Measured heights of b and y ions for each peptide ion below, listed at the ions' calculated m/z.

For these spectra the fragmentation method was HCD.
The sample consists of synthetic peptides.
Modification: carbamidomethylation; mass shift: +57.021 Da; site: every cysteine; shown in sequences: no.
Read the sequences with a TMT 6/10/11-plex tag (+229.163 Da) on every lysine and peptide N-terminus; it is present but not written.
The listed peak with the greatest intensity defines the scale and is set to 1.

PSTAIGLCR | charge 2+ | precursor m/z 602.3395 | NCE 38
175.119	1.000 "y(1)"
327.223	0.030 "b(1)"
335.150	0.130 "y(2)"
414.255	0.190 "b(2)"
448.234	0.040 "y(3)"
505.255	0.190 "y(4)"
515.303	0.280 "b(3)"
586.340	0.800 "b(4)"
618.339	0.130 "y(5)"
689.376	0.130 "y(6)"
699.424	0.340 "b(5)"
756.445	0.760 "b(6)"
790.424	0.100 "y(7)"
869.529	0.250 "b(7)"
877.456	0.130 "y(8)"

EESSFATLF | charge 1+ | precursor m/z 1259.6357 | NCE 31
359.213	0.190 "b(1)"
488.255	0.310 "b(2)"
575.287	0.270 "b(3)"
662.319	0.560 "b(4)"
809.388	0.780 "b(5)"
880.425	1.000 "b(6)"
981.473	0.960 "b(7)"
1094.557	0.380 "b(8)"

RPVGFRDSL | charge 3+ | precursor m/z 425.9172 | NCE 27
132.102	0.400 "y(1)"
193.639	0.600 "b(1)++"
386.271	0.200 "b(1)"
445.740	0.200 "y(8)++"
694.352	1.000 "y(6)"
890.473	0.200 "y(8)"

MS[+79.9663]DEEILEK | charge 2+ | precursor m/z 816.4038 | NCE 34
361.211	0.440 "b(1)"
376.276	1.000 "y(1)"
505.318	0.430 "y(2)"
618.402	0.470 "y(3)"
643.236	0.160 "b(3)"
731.486	0.220 "y(4)"
772.279	0.110 "b(4)"
860.529	0.200 "y(5)"
901.321	0.110 "b(5)"
989.572	0.390 "y(6)"
1014.405	0.110 "b(6)"
1104.599	0.210 "y(7)"

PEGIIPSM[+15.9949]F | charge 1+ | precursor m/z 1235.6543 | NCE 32
456.266	0.140 "b(2)"
497.206	0.050 "y(4)"
513.287	0.190 "b(3)"
610.291	0.020 "y(5)"
626.371	0.850 "b(4)"
739.455	1.000 "b(5)"
836.508	0.020 "b(6)"
923.540	0.060 "b(7)"
1070.575	0.020 "b(8)"

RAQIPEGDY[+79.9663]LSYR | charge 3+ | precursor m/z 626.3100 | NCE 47
175.119	0.990 "y(1)"
193.639	0.300 "b(1)++"
229.158	0.170 "b(2)++"
293.187	0.640 "b(3)++"
338.182	0.230 "y(2)"
349.729	0.090 "b(4)++"
386.271	0.170 "b(1)"
398.256	0.090 "b(5)++"
425.214	0.320 "y(3)"
457.308	0.670 "b(2)"
462.777	0.130 "b(6)++"
491.288	0.080 "b(7)++"
538.298	0.150 "y(4)"
548.801	1.000 "b(8)++"
585.367	0.440 "b(3)"
670.316	0.060 "b(9)++"
698.451	0.130 "b(4)"
781.328	0.240 "y(5)"
896.355	0.050 "y(6)"
953.376	0.210 "y(7)"
1096.595	0.140 "b(8)"
1179.472	0.090 "y(9)"

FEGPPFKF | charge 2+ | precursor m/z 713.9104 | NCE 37
166.086	0.070 "y(1)"
377.239	0.510 "b(1)"
432.763	0.060 "y(5)++"
506.281	0.980 "b(2)"
523.344	0.330 "y(2)"
563.303	0.690 "b(3)"
631.371	0.520 "b(7)++"
660.355	0.200 "b(4)"
670.413	0.100 "y(3)"
767.465	0.440 "y(4)"
864.518	0.710 "y(5)"
904.477	0.200 "b(6)"
921.540	1.000 "y(6)"
1050.582	0.340 "y(7)"

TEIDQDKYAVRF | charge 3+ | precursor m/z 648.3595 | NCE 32
166.086	0.030 "y(1)"
322.187	0.020 "y(2)"
331.218	0.050 "b(1)"
421.256	0.020 "y(3)"
460.260	0.120 "b(2)"
492.293	0.020 "y(4)"
506.811	0.600 "y(6)++"
564.324	0.030 "y(7)++"
573.345	0.060 "b(3)"
628.353	1.000 "y(8)++"
644.861	0.250 "b(7)++"
655.356	0.030 "y(5)"
685.867	0.040 "y(9)++"
688.371	0.520 "b(4)"
726.393	0.130 "b(8)++"
742.409	0.080 "y(10)++"
761.911	0.170 "b(9)++"
806.930	0.060 "y(11)++"
811.445	0.110 "b(10)++"
816.430	0.020 "b(5)"
931.457	0.190 "b(6)"
1012.614	0.010 "y(6)"

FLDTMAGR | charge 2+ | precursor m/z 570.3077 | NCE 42
175.119	0.630 "y(1)"
232.140	0.120 "y(2)"
268.136	0.020 "y(5)++"
303.178	0.130 "y(3)"
377.239	0.390 "b(1)"
434.218	0.100 "y(4)"
490.323	0.170 "b(2)"
535.266	1.000 "y(5)"
605.350	0.670 "b(3)"
650.293	0.100 "y(6)"
706.397	0.420 "b(4)"
763.377	0.120 "y(7)"
837.438	0.140 "b(5)"
908.475	0.050 "b(6)"

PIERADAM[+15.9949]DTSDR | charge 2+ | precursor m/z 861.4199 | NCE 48
175.119	1.000 "y(1)"
290.146	0.130 "y(2)"
377.178	0.250 "y(3)"
440.307	0.210 "b(2)"
456.261	0.130 "b(6)++"
478.226	0.570 "y(4)"
569.350	0.230 "b(3)"
593.253	0.070 "y(5)"
725.451	0.090 "b(4)"
911.515	0.190 "b(6)"

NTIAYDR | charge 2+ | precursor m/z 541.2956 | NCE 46
175.119	1.000 "y(1)"
290.146	0.100 "y(2)"
344.213	0.240 "b(1)"
445.261	0.520 "b(2)"
453.209	0.060 "y(3)"
524.246	0.070 "y(4)"
558.345	0.270 "b(3)"
629.382	0.240 "b(4)"

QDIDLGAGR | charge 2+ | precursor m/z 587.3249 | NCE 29
175.119	0.070 "y(1)"
232.140	0.010 "y(2)"
358.229	0.080 "b(1)"
360.199	0.020 "y(4)"
473.283	0.910 "y(5)"
586.340	0.040 "b(3)"
701.367	1.000 "b(4)"
814.451	0.060 "b(5)"
816.421	0.080 "y(8)"
871.472	0.060 "b(6)"
942.509	0.060 "b(7)"
999.531	0.060 "b(8)"

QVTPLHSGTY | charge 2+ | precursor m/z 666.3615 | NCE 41
182.081	0.050 "y(1)"
283.129	0.060 "y(2)"
358.229	0.440 "b(1)"
453.274	0.070 "b(6)++"
457.297	0.480 "b(2)"
496.790	0.040 "b(7)++"
558.345	0.980 "b(3)"
564.241	0.070 "y(5)"
655.398	0.090 "b(4)"
768.482	1.000 "b(5)"
774.378	0.020 "y(7)"

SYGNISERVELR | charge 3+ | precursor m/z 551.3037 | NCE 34
175.119	0.410 "y(1)"
288.203	1.000 "y(2)"
317.202	0.060 "b(1)"
336.711	0.210 "y(5)++"
401.233	0.030 "y(6)++"
417.246	0.060 "y(3)"
444.749	0.020 "y(7)++"
480.266	0.070 "b(2)"
501.291	0.020 "y(8)++"
516.314	0.110 "y(4)"
537.287	0.200 "b(3)"
558.312	0.030 "y(9)++"
568.799	0.160 "b(8)++"
586.823	0.030 "y(10)++"
618.333	0.050 "b(9)++"
651.330	0.440 "b(4)"
668.354	0.090 "y(11)++"
672.415	0.020 "y(5)"
682.854	0.870 "b(10)++"
739.396	0.160 "b(11)++"
764.414	0.060 "b(5)"
851.446	0.020 "b(6)"
980.489	0.030 "b(7)"